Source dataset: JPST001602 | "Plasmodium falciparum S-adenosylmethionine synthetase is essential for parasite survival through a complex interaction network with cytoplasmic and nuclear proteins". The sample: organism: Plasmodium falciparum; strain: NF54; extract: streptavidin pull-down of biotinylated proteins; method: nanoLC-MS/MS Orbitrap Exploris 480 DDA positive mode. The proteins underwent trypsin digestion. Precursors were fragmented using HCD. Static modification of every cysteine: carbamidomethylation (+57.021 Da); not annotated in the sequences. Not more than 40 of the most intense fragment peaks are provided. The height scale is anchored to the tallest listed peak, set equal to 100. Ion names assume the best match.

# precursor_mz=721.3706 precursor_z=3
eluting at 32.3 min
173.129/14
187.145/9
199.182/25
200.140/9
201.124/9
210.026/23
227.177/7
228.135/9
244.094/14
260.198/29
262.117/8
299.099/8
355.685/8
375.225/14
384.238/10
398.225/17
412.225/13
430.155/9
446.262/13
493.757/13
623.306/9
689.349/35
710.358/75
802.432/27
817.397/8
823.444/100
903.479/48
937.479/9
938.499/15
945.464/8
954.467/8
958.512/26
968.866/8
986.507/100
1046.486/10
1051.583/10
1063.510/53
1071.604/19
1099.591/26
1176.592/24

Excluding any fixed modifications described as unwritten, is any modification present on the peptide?
No, there is none to report.

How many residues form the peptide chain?
The peptide is 18 residues long.

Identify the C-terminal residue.
Residue: lysine (K).

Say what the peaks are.
y2 at 260.20 | y3 at 375.23 | y4 at 446.26 | y6 at 689.35 | y7 at 802.43 | y8 at 903.48 | y9 at 1063.51 | y10 at 1176.59 | b2 at 228.14 | b3 at 384.24 | b6 at 710.36 | b6 2+ at 355.69 | b7 at 823.44 | b7 2+ at 412.23 | b8 at 986.51 | b8 2+ at 493.76 | b9 at 1099.59 | y9-NH3 at 1046.49 | a2 at 200.14 | a8 at 958.51 | a9 at 1071.60 | int(NE) at 244.09 | int(NEAD) at 430.16

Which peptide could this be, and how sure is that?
{"NIRPNDLYLCTLNEADLK": "99%"}

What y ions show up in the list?
y2, y3, y4, y6, y7, y8, y9 and y10.

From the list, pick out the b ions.
b2, b3, b6, b7, b8 and b9.